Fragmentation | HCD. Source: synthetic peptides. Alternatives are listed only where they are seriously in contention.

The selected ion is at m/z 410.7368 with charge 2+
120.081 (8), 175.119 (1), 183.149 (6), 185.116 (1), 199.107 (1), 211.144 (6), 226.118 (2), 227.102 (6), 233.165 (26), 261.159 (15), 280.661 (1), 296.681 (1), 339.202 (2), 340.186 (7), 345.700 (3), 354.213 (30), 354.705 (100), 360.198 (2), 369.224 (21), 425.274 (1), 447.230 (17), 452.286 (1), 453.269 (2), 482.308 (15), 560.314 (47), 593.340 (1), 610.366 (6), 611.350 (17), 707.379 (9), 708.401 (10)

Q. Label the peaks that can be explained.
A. y1 (175.119) | y3 (360.198) | y4 (447.230) | y5 (560.314) | y5^2 (280.661) | y6 (707.379) | b2 (261.159) | a2 (233.165) | F immonium (120.081)

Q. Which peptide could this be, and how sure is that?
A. LFLSQGR (confidence 0.99)

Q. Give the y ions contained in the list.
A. y1, y3, y4, y5 and y6.

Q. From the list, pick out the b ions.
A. b2.

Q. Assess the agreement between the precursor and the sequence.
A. With a calculated m/z of 410.7374, the error comes to -1.5 ppm.